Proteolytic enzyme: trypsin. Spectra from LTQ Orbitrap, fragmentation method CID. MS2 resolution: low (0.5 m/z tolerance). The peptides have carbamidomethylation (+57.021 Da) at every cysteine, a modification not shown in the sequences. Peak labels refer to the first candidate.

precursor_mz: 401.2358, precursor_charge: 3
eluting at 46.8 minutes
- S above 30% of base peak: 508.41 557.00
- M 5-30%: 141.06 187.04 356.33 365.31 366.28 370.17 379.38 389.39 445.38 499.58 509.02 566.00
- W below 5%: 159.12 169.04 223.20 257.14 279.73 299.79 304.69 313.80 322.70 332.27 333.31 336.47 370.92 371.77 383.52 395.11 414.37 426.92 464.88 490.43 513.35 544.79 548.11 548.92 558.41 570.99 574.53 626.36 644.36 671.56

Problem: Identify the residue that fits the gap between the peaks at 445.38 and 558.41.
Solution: The interval measures 113.03 and matches leucine or isoleucine (L/I), residue mass 113.08.

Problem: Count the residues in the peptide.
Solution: The peptide is 11 residues long.

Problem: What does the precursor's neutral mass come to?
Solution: A neutral mass of 1200.686 Da follows from (m/z − 1.00728) × 3.

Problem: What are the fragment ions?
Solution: 445.38 (y4) | 558.41 (y5) | 414.37 (y7^2) | 464.88 (y8^2) | 508.41 (y9^2) | 566.00 (y10^2) | 187.04 (b2) | 379.38 (b7^2) | 499.58 (y9-H2O^2) | 557.00 (y10-H2O^2) | 626.36 (b6-H2O) | 313.80 (b6-H2O^2) | 370.17 (b7-H2O^2) | 159.12 (a2)

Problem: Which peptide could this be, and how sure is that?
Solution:
- ADSTRLILNAK 99%

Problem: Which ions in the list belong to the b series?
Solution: b2 and b7.